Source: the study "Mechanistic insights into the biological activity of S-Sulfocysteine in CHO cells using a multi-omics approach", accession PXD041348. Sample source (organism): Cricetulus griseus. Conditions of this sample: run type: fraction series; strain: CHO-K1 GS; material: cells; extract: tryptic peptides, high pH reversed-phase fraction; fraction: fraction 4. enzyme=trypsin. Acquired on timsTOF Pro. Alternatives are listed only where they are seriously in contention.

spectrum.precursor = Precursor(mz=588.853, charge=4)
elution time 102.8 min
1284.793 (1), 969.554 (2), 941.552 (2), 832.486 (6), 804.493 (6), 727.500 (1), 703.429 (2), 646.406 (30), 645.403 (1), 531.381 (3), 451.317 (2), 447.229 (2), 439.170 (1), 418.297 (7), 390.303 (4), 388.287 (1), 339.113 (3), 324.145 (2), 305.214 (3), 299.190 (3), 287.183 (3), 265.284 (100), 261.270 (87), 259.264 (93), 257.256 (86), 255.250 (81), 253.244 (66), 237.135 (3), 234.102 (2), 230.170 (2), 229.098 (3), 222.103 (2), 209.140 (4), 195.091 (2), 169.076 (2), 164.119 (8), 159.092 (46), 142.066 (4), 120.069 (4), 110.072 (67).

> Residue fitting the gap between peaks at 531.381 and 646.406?
A difference of 115.025 is observed; it matches aspartate (D), residue mass 115.027.

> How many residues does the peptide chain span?
The peptide is 12 residues long.

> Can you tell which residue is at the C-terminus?
K (lysine).

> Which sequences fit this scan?
(tmtpro)-ILDWHVANTDK(tmtpro)K(tmtpro), probability 99%

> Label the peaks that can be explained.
{"451.317": "y1", "418.297": "b1", "531.381": "b2", "646.406": "b3", "832.486": "b4", "969.554": "b5", "390.303": "a1", "804.493": "a4", "941.552": "a5", "439.170": "int(DWH)", "110.072": "Imm-H", "159.092": "Imm-W", "305.214": "tag ion"}